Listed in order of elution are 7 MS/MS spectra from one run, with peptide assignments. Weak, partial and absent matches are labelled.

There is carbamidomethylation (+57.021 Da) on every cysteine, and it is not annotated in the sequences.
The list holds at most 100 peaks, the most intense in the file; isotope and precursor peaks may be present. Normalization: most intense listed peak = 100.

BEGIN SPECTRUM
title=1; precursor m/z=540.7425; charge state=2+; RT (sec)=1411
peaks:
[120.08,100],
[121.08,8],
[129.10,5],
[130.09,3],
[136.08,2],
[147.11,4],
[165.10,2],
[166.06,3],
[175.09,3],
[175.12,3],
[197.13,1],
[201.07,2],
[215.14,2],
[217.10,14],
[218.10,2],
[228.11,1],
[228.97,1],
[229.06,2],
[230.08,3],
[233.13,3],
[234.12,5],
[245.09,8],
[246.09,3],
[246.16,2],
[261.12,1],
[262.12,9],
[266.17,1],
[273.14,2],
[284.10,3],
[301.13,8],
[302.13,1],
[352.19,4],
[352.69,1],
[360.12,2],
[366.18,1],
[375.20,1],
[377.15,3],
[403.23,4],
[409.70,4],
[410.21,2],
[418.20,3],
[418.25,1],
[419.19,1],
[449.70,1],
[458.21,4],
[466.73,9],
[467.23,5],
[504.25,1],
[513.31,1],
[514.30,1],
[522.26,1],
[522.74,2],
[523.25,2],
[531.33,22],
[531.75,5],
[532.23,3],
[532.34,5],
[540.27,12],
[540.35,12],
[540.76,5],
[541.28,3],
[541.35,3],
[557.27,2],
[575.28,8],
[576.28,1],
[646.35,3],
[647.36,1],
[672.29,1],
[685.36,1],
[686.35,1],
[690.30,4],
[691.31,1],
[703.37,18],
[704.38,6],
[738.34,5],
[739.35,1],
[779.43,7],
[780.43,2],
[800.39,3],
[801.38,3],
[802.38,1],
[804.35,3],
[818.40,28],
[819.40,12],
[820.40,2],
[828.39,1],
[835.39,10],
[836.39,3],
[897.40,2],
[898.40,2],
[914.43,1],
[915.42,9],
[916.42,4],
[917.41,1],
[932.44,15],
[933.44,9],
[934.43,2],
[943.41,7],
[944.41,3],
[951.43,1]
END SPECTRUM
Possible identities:
1. MNPYAEQ(+0.98)AR - very likely
Peak assignments: 175.12: y1, 246.16: y2, 375.20: y3, 575.28: y5, 738.34: y6, 835.39: y7, 418.20: y7^2, 246.09: b2, 557.27: y5-H2O, 229.06: b2-NH3, 532.23: parent-NH3^2, 136.08: immonium Y, 576.28: y5+i, 739.35: y6+i, 836.39: y7+i

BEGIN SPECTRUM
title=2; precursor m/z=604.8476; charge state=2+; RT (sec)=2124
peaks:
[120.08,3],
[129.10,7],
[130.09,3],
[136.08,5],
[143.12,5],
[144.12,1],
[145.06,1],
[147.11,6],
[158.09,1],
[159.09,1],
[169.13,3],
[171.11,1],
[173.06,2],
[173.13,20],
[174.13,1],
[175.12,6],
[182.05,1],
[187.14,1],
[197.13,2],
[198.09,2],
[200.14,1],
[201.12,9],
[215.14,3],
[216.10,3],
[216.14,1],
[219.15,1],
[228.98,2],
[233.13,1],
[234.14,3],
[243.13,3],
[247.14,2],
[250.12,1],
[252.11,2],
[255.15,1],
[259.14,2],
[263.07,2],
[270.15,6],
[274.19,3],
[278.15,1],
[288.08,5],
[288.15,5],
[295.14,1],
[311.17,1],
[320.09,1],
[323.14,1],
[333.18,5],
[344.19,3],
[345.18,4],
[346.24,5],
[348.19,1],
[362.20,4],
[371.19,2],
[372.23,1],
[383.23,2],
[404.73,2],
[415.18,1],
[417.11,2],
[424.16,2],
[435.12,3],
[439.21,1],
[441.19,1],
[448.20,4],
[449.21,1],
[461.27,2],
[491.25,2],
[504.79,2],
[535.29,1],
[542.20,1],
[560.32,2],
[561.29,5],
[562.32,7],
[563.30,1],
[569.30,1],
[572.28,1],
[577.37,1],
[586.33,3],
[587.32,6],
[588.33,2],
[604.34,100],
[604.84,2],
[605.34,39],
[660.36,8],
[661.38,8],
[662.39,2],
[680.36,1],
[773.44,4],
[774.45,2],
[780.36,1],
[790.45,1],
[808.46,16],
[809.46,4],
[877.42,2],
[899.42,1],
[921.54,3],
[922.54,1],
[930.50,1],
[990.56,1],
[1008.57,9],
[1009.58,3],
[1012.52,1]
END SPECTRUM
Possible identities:
1. SLSIFVTDGK(+14.02)K - very likely
Peak assignments: 147.11: y1, 346.24: y3, 461.27: y4, 562.32: y5, 661.38: y6, 808.46: y7, 404.73: y7^2, 921.54: y8, 1008.57: y9, 504.79: y9^2, 201.12: b2, 288.15: b3, 129.10: y1-H2O, 130.09: y1-NH3, 790.45: y7-H2O, 990.56: y9-H2O, 270.15: b3-H2O, 383.23: b4-H2O, 173.13: a2, 604.84: parent^2, 145.06: int(DG-CO), 173.06: int(DG), 200.14: int(GK(+14.02)), 219.15: int(FV-CO), 247.14: int(FV), 348.19: int(SIF), 120.08: immonium F, 174.13: a2+i, 662.39: y6+i, 809.46: y7+i, 922.54: y8+i, 1009.58: y9+i

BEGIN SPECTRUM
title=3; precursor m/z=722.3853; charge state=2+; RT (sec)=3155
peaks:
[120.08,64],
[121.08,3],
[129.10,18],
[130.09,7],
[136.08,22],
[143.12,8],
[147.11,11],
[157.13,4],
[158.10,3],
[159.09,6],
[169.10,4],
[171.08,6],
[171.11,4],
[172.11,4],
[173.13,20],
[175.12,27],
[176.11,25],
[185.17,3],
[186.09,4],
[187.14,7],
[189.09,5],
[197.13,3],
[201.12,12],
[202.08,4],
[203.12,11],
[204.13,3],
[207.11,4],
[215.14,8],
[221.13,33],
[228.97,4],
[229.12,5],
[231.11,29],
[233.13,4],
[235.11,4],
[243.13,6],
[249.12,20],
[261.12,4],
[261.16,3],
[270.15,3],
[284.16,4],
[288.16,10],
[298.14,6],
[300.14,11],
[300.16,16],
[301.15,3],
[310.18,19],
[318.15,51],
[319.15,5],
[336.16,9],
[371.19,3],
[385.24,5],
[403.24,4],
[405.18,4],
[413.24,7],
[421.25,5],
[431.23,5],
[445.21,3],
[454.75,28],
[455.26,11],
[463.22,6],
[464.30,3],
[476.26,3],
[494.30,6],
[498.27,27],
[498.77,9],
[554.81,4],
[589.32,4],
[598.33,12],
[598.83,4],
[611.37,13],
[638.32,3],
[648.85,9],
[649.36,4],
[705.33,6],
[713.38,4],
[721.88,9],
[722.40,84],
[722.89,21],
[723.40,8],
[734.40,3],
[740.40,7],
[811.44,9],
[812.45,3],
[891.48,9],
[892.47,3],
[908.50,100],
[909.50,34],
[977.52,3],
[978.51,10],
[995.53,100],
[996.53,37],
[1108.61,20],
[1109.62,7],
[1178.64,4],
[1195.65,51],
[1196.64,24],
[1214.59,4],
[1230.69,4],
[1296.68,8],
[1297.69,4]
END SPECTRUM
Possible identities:
1. FTSISPAEFFK(+14.02)R - very likely
Peak assignments: 175.12: y1, 464.30: y3, 611.37: y4, 740.40: y5, 811.44: y6, 908.50: y7, 454.75: y7^2, 995.53: y8, 498.27: y8^2, 1108.61: y9, 554.81: y9^2, 1195.65: y10, 598.33: y10^2, 1296.68: y11, 648.85: y11^2, 249.12: b2, 336.16: b3, 977.52: y8-H2O, 978.51: y8-NH3, 589.32: y10-H2O^2, 231.11: b2-H2O, 318.15: b3-H2O, 431.23: b4-H2O, 221.13: a2, 713.38: parent-H2O^2, 169.10: int(PA), 171.08: int(TS-H2O), 173.13: int(SI-CO), 189.09: int(TS), 201.12: int(SI), 270.15: int(SIS-H2O), 288.16: int(SIS), 298.14: int(PAE), 445.21: int(PAEF), 120.08: immonium F, 121.08: immonium F+i, 319.15: b3-H2O+i, 455.26: y7^2+i, 498.77: y8^2+i, 598.83: y10^2+i, 649.36: y11^2+i, 812.45: y6+i, 909.50: y7+i, 996.53: y8+i, 1109.62: y9+i, 1196.64: y10+i, 1297.69: y11+i

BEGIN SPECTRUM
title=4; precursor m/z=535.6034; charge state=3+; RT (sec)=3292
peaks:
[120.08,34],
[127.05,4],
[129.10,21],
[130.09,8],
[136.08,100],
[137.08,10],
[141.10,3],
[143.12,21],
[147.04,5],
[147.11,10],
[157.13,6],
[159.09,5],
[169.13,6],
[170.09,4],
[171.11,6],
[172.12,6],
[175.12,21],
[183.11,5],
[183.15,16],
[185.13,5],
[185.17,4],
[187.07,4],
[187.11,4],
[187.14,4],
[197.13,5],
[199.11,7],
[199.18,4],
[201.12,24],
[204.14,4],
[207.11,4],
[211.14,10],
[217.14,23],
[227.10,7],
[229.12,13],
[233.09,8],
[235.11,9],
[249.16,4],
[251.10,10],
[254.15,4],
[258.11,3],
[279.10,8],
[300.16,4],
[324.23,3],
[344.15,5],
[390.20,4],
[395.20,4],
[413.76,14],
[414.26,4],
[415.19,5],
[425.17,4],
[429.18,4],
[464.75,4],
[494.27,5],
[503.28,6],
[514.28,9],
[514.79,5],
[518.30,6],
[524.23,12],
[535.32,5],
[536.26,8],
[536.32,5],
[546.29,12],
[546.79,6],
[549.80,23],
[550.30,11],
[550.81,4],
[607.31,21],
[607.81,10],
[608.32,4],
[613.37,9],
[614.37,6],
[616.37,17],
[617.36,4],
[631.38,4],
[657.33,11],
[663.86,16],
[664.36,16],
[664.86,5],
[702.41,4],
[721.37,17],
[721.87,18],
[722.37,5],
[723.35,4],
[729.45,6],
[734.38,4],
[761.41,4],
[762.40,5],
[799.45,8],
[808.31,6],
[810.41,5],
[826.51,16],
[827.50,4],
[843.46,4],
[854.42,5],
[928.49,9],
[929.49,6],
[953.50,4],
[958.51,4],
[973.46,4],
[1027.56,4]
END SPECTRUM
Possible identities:
1. YDVDAIEK(+14.02)YVGYR - very likely
Peak assignments: 175.12: y1, 395.20: y3, 494.27: y4, 657.33: y5, 799.45: y6, 928.49: y7, 464.75: y7^2, 663.86: y11^2, 721.37: y12^2, 279.10: b2, 251.10: a2, 300.16: int(DAI), 136.08: immonium Y, 137.08: immonium Y+i, 664.36: y11^2+i, 664.86: y11^2+2i, 721.87: y12^2+i, 722.37: y12^2+2i, 929.49: y7+i

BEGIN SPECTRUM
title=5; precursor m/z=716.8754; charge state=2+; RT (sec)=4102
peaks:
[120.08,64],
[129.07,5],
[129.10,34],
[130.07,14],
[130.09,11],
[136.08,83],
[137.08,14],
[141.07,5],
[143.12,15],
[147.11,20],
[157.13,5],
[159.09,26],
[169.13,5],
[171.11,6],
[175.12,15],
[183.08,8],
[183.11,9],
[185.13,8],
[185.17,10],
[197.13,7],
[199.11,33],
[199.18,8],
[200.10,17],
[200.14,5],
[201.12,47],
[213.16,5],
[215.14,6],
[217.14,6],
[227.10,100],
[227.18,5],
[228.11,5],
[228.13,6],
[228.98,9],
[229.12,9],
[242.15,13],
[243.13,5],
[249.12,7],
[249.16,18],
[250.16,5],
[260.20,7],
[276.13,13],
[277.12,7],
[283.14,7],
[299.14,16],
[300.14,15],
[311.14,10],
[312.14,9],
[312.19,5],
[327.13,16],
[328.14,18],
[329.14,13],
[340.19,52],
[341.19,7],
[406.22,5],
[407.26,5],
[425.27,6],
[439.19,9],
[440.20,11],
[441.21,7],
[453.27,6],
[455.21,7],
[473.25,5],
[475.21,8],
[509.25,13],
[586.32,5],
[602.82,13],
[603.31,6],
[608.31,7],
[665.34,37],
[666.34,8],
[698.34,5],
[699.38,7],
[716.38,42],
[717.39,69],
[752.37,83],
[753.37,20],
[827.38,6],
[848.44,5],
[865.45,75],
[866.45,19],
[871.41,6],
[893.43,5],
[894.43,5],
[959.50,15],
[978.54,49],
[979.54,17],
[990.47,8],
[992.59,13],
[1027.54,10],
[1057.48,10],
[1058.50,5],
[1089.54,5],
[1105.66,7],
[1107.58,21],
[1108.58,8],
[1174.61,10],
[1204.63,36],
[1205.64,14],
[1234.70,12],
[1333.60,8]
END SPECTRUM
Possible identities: unknown

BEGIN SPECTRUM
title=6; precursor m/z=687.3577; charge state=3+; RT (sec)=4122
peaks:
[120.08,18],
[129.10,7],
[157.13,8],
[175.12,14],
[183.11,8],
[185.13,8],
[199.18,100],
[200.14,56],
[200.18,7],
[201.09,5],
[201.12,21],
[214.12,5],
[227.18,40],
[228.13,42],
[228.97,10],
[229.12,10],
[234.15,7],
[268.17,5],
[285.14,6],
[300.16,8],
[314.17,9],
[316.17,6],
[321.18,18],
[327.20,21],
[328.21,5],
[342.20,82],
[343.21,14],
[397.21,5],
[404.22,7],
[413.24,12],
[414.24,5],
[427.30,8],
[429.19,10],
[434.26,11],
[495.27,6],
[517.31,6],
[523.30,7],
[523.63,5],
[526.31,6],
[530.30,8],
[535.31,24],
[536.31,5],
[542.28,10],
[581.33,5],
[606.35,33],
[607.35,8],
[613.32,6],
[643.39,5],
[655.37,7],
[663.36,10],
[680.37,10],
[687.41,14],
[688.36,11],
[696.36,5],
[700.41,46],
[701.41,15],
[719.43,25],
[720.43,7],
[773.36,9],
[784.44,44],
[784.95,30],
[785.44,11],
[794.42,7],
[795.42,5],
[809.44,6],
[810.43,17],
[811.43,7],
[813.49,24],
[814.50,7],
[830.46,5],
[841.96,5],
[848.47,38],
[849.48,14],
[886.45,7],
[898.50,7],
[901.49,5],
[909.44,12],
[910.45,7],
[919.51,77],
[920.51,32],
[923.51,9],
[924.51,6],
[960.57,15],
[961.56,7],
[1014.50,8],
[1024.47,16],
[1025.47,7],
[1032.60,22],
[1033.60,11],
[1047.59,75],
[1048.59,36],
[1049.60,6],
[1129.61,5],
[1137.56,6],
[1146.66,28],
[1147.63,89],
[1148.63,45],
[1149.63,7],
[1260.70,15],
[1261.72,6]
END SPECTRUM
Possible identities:
1. FHPLPAFLLDN(+0.98)NYLTQR - very likely
Peak assignments: 175.12: y1, 404.22: y3, 517.31: y4, 680.37: y5, 794.42: y6, 909.44: y7, 1024.47: y8, 1137.56: y9, 285.14: b2, 495.27: b4, 663.36: b6, 810.43: b7, 923.51: b8, 120.08: immonium F, 795.42: y6+i, 811.43: b7+i, 910.45: y7+i, 924.51: b8+i, 1025.47: y8+i

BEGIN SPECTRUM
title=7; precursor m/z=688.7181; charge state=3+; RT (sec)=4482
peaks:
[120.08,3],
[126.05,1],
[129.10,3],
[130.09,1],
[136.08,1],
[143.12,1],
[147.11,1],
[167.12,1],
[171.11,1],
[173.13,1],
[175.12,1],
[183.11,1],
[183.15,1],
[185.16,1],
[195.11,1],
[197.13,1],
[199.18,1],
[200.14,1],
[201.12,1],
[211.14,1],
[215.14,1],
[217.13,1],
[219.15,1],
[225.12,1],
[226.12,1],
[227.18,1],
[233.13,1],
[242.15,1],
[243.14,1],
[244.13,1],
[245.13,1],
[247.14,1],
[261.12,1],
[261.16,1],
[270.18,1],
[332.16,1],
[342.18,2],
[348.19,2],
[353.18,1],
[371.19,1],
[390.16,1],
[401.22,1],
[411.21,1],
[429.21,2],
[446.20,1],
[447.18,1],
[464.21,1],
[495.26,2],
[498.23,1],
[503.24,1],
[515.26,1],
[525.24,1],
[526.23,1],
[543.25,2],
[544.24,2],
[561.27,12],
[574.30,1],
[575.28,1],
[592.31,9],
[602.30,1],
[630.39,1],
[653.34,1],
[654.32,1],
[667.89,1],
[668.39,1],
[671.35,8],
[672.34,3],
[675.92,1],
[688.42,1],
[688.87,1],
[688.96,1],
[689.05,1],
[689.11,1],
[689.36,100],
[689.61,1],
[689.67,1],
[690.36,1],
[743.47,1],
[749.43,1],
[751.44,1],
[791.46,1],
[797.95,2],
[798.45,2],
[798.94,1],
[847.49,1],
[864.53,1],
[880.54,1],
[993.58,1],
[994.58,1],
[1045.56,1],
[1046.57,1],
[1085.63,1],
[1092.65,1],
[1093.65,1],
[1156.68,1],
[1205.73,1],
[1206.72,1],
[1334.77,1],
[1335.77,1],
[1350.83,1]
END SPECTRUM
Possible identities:
1. ELQVPYELVELTVK(+14.02)YAR - long shot
Peak assignments: 175.12: y1, 751.44: y6, 864.53: y7, 993.58: y8, 1092.65: y9, 1205.73: y10, 1334.77: y11, 667.89: y11^2, 749.43: y12^2, 797.95: y13^2, 847.49: y14^2, 243.14: b2, 371.19: b3, 225.12: b2-H2O, 353.18: b3-H2O, 215.14: a2, 136.08: immonium Y, 668.39: y11^2+i, 798.45: y13^2+i, 798.94: y13^2+2i, 994.58: y8+i, 1093.65: y9+i, 1206.72: y10+i, 1335.77: y11+i

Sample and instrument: The peptides result from digestion with trypsin. Peptides were fragmented with HCD and the spectra were recorded on Orbitrap Exploris 480.